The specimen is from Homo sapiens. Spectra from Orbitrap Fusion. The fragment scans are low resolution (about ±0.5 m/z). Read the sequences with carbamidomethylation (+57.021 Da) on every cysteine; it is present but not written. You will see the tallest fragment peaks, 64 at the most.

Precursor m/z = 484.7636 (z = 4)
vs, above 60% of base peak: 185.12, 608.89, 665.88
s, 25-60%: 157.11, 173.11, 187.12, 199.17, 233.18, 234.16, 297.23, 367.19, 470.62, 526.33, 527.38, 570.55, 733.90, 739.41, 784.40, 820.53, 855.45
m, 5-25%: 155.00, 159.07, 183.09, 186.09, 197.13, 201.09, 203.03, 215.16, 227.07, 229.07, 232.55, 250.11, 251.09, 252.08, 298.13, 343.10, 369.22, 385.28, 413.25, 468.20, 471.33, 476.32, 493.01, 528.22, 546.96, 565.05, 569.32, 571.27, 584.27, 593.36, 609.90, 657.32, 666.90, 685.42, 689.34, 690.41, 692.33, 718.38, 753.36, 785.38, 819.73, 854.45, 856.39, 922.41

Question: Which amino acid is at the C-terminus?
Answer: Arginine, written R.

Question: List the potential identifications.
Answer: ILAGDK(+8)NYITMDELR(+10)R(+10), 99%

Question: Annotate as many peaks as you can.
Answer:
| m/z | ion |
|---|---|
| 185.12 | y1+ |
| 199.17 | a2+ |
| 227.07 | b2+ |
| 527.38 | y8++ |
| 593.36 | y4+ |
| 608.89 | y9++ |
| 665.88 | y10++ |
| 690.41 | y5-H2O+ |
| 733.90 | y11++ |
| 855.45 | y14++ |

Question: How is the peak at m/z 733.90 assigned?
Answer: The signal at m/z 733.90 corresponds to y11++, namely the last 11 residues (KNYITMDELRR), charge 2+.